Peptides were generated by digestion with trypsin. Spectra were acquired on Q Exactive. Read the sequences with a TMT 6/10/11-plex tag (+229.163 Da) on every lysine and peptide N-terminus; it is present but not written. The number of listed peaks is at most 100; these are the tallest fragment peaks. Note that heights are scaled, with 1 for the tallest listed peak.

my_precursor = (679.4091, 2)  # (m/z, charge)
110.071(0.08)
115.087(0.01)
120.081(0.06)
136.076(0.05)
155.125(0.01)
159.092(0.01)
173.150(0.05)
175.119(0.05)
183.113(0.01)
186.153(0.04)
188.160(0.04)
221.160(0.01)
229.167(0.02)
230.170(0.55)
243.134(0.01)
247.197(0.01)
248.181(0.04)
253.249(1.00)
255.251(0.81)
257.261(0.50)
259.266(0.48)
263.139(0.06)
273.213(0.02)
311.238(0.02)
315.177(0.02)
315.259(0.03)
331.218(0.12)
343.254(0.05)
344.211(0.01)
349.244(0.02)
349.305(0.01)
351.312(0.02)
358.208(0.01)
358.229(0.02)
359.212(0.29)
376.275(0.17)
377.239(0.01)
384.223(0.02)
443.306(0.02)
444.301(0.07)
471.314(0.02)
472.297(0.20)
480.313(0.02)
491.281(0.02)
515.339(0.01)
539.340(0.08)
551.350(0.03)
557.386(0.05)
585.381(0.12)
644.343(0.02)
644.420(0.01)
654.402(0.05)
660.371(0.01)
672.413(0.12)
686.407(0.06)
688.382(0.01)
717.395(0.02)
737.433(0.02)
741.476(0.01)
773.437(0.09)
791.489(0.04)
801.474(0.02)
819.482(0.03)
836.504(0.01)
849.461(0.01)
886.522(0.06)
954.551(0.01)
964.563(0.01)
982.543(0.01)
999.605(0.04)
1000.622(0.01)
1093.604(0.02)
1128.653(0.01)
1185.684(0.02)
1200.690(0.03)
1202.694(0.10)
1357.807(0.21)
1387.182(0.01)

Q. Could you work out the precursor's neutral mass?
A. 1356.804 Da. Working: subtract the proton mass 1.00728 from the m/z, then multiply by 2.

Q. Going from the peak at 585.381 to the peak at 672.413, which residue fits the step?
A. It works out to 87.032, which fits serine (S) (residue mass 87.032).

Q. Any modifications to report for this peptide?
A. No, nothing to report.

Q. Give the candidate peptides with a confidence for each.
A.
1. ELLSFYK, 99%

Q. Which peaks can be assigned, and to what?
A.
intact tag: 230.170
b1+: 359.212
p+: 1357.807
b2+: 472.297
y1+: 376.275
b4+: 672.413
a1+: 331.218
b3+: 585.381
y4+: 773.437
y2+: 539.340
a2+: 444.301
imm(F): 120.081
y3+: 686.407
y5+: 886.522
b4-H2O+: 654.402
a3+: 557.386
imm(Y): 136.076
y6+: 999.605
a5+: 791.489
b5+: 819.482
b5-H2O+: 801.474
a6+: 954.551
a4+: 644.420
b6+: 982.543

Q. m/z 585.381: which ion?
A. The m/z 585.381 peak is b3+, meaning the first 3 residues (ELL), charge 1+.